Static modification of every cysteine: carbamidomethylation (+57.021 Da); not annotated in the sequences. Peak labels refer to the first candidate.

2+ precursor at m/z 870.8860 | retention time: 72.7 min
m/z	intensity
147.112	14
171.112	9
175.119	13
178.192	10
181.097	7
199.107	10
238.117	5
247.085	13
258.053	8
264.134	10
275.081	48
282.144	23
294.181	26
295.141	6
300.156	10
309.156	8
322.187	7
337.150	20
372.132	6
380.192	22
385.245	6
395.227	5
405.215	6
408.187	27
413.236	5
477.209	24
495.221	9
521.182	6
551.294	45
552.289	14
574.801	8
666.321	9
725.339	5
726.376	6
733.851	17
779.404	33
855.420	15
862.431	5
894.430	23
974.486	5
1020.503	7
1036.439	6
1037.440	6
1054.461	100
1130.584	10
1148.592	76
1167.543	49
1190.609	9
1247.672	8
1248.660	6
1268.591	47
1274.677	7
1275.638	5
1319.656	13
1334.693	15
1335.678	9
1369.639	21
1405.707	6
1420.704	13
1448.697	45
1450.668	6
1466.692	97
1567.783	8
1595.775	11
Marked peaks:
171.11: int PT-28
175.12: y1
181.10: int PT-18
199.11: int PT
247.09: a2
258.05: b2-17
275.08: b2
282.14: int PTT-18
300.16: int PTT
322.19: y2
372.13: b3
413.24: int PTTI
551.29: y4
666.32: y5
725.34: y12-17(2+)
733.85: y12(2+)
779.40: y6
894.43: y7
1037.44: y8-17
1054.46: y8
1167.54: y9
1268.59: y10
1369.64: y11
1466.69: y12
Candidate: NCPTTICDLDTQFR [0.99]
Modifications: only the fixed ones
Molecular formula: C71H113N21O26S2
Matched intensity: 54%
Cleavages seen: 11 of 13
Taxon: Homo sapiens
Precursor neutral mass: 1739.757 Da

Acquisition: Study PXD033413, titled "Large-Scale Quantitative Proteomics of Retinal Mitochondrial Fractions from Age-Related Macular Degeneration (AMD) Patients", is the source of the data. Sample: Homo sapiens. Recorded for this sample: material: retinal pigment epithelium, organelle-enriched fraction; clinical group: no AMD (Minnesota Grading System stage 1). Proteolysis was carried out with trypsin. Note that the instrument was Orbitrap Fusion Lumos.